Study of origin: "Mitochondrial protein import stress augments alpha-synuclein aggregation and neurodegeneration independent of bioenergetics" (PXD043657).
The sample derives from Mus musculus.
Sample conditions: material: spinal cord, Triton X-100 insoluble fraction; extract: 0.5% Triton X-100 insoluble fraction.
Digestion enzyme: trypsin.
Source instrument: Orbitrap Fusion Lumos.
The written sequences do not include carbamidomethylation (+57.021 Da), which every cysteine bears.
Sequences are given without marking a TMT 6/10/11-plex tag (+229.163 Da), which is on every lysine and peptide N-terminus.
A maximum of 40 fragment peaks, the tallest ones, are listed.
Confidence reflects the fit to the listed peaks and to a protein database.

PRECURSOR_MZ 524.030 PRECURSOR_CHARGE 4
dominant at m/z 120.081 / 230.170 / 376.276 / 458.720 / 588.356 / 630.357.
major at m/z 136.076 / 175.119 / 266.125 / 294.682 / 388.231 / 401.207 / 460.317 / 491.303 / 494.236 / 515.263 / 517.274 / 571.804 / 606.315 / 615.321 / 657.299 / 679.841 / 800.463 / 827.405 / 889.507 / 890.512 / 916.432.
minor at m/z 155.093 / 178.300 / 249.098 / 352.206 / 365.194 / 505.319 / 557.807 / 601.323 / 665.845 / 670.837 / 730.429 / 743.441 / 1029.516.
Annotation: {"imm F": 120.081, "tag ion": 230.170, "y3^2+": 294.682, "y1": 376.276, "b5^2+": 401.207, "b6^2+": 458.720, "y2": 491.303, "b7^2+": 515.263, "b8^2+": 571.804, "y3": 588.356, "b9-H2O^2+": 606.315, "b9^2+": 615.321, "b10-H2O^2+": 670.837, "b10^2+": 679.841, "b6": 916.432, "b7": 1029.516}
Match: DRANDDLLSEFPDK
Posterior probability: 99%
PTMs: only the fixed ones | Calculated monoisotopic mass: 2092.0842 Da | Matched intensity: 59% | Backbone bonds with an ion: 9 of 13 | Protein: Disks large homolog 4 (Dlg4, Q62108) | Location: 545-558